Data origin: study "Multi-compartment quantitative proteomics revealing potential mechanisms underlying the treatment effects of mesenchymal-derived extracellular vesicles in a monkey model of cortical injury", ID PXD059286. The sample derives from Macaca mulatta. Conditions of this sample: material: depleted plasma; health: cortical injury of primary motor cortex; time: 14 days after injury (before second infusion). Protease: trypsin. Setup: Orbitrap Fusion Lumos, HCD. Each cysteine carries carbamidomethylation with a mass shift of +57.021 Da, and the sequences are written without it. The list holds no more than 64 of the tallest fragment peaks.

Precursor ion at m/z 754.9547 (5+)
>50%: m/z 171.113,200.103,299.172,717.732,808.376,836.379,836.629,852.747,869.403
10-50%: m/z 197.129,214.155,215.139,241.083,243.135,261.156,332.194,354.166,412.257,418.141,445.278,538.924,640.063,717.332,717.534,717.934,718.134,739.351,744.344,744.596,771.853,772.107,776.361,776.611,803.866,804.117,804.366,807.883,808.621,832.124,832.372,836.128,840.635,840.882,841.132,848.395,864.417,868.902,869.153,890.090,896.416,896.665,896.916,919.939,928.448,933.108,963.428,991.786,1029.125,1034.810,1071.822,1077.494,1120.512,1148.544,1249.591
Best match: VAQLEEQCQEPCKDTVQIHDITGKDCQDIANK, near certain, 99%
Modified residues: only the fixed ones
Precursor error: +0.7 ppm
Bonds covered: 17 of 31
Fragment assignments: 171.113 = b2 | 261.156 = y2 | 299.172 = b3 | 332.194 = y3 | 412.257 = b4 | 418.141 = internal-EQC | 445.278 = y4 | 538.924 = y14^3 | 739.351 = y13^2 | 807.883 = y14^2 | 848.395 = y7 | 852.747 = y22^3 | 864.417 = y15^2 | 919.939 = y16-NH3^2 | 928.448 = y16^2 | 963.428 = y8 | 991.786 = y25^3 | 1077.494 = y27^3 | 1120.512 = y28^3 | 1148.544 = y10 | 1249.591 = y11